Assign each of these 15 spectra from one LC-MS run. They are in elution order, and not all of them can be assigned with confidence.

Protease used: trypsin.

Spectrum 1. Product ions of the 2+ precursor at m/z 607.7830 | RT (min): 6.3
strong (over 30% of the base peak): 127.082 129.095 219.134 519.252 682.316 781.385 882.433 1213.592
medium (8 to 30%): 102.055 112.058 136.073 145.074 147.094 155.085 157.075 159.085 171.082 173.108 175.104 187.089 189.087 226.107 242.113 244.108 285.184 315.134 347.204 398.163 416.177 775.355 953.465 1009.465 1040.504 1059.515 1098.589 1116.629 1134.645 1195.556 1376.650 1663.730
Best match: SSSATVYGDATR (99%)
Fragment matches: y6 = 682.316 | y8 = 882.433 | y7 = 781.385 | y5 = 519.252 | y10 = 1040.504 | y9 = 953.465 | y3 = 347.204 | immonium Y = 136.073 | b5-H2O = 416.177 | b4-H2O = 315.134

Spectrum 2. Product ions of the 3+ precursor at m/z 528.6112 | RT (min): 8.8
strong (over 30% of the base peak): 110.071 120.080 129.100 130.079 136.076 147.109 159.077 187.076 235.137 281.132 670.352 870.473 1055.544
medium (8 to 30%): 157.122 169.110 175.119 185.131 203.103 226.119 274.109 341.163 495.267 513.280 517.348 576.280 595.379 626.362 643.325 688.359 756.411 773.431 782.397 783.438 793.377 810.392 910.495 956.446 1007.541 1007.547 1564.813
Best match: DANKFPHFIHTQK as its M+1 isotope (90%)
Fragment matches: a2 = 159.077 | immonium H = 110.071 | immonium F = 120.080 | y6 = 773.431 | y8 = 1007.541 | b7-NH3 = 793.377 | y7 = 910.495 | y6-NH3 = 756.411 | y4 = 513.280 | b7 = 810.392 | y5 = 626.362 | a7 = 782.397 | b5 = 576.280 | y4-H2O = 495.267

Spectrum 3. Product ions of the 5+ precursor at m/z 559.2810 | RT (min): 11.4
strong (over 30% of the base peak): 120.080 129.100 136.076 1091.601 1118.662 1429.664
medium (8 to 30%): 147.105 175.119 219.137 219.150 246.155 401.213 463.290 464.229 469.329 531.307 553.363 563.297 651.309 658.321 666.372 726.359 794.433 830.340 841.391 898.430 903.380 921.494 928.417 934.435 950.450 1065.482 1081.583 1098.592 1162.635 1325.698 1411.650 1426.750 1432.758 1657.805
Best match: VKDPETGM(ox)TYQVTYAPSLQHKPER as its M+1 isotope (75%) or VKDP(ox)ETGMTYQVTYAPSLQHKPER as its M+1 isotope (15%)
Fragment matches (top candidate): y9 = 1091.601 | immonium Y = 136.076 | y10 = 1162.635 | y11 = 1325.698 | y12 = 1426.750 | y3 = 401.213 | y1 = 175.119 | y5 = 666.372 | int PSLQH = 563.297 | b17-NH3^2 = 934.435 | y6 = 794.433

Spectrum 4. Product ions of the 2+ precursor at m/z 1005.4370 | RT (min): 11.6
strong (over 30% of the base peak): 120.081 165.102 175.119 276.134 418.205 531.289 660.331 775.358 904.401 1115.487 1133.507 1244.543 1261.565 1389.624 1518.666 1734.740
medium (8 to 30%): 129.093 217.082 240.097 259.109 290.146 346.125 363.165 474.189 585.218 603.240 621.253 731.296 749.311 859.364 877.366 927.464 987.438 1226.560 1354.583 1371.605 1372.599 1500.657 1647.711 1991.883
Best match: unassigned

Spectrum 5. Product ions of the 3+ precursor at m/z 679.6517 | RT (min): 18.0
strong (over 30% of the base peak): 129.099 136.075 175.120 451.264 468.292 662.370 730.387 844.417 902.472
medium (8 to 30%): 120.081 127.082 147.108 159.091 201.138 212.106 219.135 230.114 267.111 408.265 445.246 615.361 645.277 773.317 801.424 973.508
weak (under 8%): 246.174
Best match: THDGSFQQYATADAVQAAR (90%)
Fragment matches: y9 = 902.472 | immonium Y = 136.075 | y7 = 730.387 | y1 = 175.120 | y10 = 973.508 | y8 = 801.424 | immonium F = 120.081 | y6 = 615.361 | b7 = 773.317 | b12-H2O^2 = 645.277 | y4 = 445.246

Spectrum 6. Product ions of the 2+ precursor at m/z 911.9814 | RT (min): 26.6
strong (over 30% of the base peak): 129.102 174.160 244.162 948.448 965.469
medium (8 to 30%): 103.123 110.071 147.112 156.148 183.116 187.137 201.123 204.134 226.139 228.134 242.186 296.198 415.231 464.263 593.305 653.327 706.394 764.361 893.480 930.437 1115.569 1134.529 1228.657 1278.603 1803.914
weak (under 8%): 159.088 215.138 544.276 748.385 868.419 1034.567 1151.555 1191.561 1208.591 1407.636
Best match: LNVHELSQLNESNVPK as its M+2 isotope (90%)
Fragment matches: y1-H2O = 129.102 | y2 = 244.162 | b5 = 593.305 | y1 = 147.112 | immonium H = 110.071 | y10 = 1115.569 | y11 = 1228.657 | b4 = 464.263 | b2 = 228.134 | b6 = 706.394 | b9 = 1034.567

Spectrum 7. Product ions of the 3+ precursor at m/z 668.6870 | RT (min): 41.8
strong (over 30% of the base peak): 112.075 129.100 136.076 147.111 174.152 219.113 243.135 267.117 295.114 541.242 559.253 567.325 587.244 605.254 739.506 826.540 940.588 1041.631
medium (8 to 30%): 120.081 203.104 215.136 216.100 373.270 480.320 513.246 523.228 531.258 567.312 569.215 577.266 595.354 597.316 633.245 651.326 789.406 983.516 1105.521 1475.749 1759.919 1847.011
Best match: IEVPIENPQSDLTPPTPR as its M+1 isotope (60%) or anything else (40%)
Fragment matches: y5 = 567.325 | b2 = 243.135 | a2 = 215.136 | y9 = 983.516

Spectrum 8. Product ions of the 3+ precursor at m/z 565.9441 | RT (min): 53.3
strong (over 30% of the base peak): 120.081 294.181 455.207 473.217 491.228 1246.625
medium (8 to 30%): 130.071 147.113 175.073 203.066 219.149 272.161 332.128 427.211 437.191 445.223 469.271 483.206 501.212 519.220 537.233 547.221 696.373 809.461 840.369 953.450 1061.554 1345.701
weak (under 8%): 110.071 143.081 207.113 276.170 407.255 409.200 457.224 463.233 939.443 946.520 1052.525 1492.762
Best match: DSFVGQDHIMSALFK as its M+1 isotope (99%)
Fragment matches: immonium F = 120.081 | y2 = 294.181 | y11 = 1246.625 | b9-H2O^2 = 491.228 | y12 = 1345.701 | a2 = 175.073 | y1 = 147.113 | b3-H2O = 332.128 | int SAL = 272.161 | y6 = 696.373 | y9 = 1061.554 | y7 = 809.461 | b2 = 203.066 | y8 = 946.520 | y13 = 1492.762 | y2-H2O = 276.170 | immonium H = 110.071

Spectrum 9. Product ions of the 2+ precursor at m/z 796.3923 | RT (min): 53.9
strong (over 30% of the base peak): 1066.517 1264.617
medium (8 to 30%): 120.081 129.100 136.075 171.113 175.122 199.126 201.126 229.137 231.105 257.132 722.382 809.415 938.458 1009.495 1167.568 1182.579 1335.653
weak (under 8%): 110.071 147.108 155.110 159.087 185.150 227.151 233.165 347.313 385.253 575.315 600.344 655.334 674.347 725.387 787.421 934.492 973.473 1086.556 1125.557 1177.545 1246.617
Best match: IFM(ox)GPEAIYETFR as its M+2 isotope (65%) or anything else (35%)
Fragment matches: immonium F = 120.081 | y10 = 1182.579 | immonium Y = 136.075 | y1 = 175.122 | y9 = 1125.557 | a2 = 233.165

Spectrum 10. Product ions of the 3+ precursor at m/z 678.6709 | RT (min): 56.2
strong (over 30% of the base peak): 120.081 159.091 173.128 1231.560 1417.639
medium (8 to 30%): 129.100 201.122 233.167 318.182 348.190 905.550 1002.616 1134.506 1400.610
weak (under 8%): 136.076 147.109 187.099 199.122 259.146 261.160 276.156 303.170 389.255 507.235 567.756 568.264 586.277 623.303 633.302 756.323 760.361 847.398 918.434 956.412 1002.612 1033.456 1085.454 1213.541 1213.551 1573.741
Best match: SIFLGVWPTDASHFAEEK (99%)
Fragment matches: y11 = 1231.560 | a2 = 173.128 | immonium F = 120.081 | immonium W = 159.091 | y12 = 1417.639 | b2 = 201.122 | y12-NH3 = 1400.610 | b3 = 348.190 | int IF-CO = 233.167 | y10 = 1134.506 | int FLG = 318.182 | y9 = 1033.456 | int IF = 261.160 | y8 = 918.434 | y7 = 847.398 | y11-H2O = 1213.551 | y14 = 1573.741 | y6 = 760.361 | y10^2+i = 568.264 | y5 = 623.303 | y2 = 276.156 | y10^2 = 567.756

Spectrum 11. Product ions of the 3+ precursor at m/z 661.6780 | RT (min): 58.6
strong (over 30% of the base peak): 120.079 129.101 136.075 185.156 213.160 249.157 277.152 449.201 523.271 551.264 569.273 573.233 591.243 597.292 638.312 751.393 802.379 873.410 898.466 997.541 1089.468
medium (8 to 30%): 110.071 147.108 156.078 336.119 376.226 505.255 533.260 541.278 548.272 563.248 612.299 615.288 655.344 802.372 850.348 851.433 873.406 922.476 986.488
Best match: NFKDPEAAIVFINDYVK (90%)
Fragment matches: b8 = 873.410 | y7 = 898.466 | immonium Y = 136.075 | immonium F = 120.079 | y8 = 997.541 | y6 = 751.393 | y5 = 638.312 | y1-H2O = 129.101 | b9 = 986.488 | b7 = 802.372

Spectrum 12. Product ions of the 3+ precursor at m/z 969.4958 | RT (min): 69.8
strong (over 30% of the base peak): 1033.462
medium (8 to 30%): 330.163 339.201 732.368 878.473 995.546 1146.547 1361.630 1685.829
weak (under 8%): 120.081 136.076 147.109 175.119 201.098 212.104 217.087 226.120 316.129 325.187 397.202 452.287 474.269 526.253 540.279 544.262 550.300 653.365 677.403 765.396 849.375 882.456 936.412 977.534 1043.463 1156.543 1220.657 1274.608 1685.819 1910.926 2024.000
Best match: EAITEPLQLPQPNLSQIPSMEDAIDR as its M+1 isotope (90%)
Fragment matches: y9 = 1033.462 | y10 = 1146.547 | y12 = 1361.630 | b9 = 995.546 | int PLQ = 339.201 | y8 = 936.412 | y17 = 1910.926 | int PN = 212.104 | y18 = 2024.000 | y1 = 175.119 | b8 = 882.456 | int PNLSQI = 653.365 | b9-H2O = 977.534 | int PQ = 226.120 | y11 = 1274.608 | y4 = 474.269 | b5 = 544.262 | b5-H2O = 526.253 | int PQPNL = 550.300 | b11 = 1220.657 | int PLQL = 452.287 | int PNL = 325.187 | int PNLSQ = 540.279 | y7 = 849.375 | y15 = 1685.819 | int PLQLPQ = 677.403

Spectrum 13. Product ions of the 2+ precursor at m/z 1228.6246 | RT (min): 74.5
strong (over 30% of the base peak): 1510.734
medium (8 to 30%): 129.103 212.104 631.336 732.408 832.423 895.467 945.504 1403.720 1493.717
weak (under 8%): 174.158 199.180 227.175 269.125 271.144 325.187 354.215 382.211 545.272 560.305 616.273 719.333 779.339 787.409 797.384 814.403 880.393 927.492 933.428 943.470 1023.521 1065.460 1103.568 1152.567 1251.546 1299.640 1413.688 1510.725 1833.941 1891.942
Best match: ILSSYGPNIPNFEQYTANWLK as its M+1 isotope (99%)
Fragment matches: y12 = 1510.734 | b9 = 945.504 | int PN = 212.104 | y12-NH3 = 1493.717 | y6 = 732.408 | y7 = 895.467 | y1-H2O = 129.103 | b8 = 832.423 | int GPNI = 382.211 | y8 = 1023.521 | b2 = 227.175 | y9 = 1152.567 | y10 = 1299.640 | b8-H2O = 814.403 | int GPN = 269.125 | int PNI = 325.187 | int PNFEQY = 779.339 | a2 = 199.180 | y11 = 1413.688 | b9-H2O = 927.492 | int PNFEQ = 616.273 | y16 = 1891.942

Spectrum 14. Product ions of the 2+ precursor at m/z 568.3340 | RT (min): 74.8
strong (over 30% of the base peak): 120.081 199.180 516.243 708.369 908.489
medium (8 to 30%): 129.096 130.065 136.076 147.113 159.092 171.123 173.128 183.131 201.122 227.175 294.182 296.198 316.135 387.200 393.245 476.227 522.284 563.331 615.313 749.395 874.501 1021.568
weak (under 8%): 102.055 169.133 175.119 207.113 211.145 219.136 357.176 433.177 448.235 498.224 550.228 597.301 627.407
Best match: LLSLWEVFK as its M+1 isotope (99%)
Fragment matches: a2 = 199.180 | y7 = 908.489 | immonium F = 120.081 | int SLWE = 516.243 | y5 = 708.369 | b2 = 227.175 | int LS = 201.122 | immonium W = 159.092 | int LS-CO = 173.128 | y1 = 147.113 | y2 = 294.182 | y8 = 1021.568 | b3-H2O = 296.198 | y3 = 393.245 | y4 = 522.284 | int SLW = 387.200 | immonium E = 102.055

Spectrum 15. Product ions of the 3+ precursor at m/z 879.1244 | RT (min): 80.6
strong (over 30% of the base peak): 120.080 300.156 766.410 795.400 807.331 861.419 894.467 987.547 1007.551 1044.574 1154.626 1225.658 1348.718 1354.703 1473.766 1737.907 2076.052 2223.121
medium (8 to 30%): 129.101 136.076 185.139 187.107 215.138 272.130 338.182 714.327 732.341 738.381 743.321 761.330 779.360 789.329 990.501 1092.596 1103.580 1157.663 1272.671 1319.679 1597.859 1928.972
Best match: IADIFFSQN(deam)HIQQGTSFLLDALR (45%) or IADIFFSQ(deam)NHIQQGTSFLLDALR (10%) or anything else (45%)
Fragment matches (top candidate): b3 = 300.156 | immonium F = 120.080 | y18 = 2076.052 | y19 = 2223.121 | y12 = 1348.718 | y10 = 1092.596 | y17 = 1928.972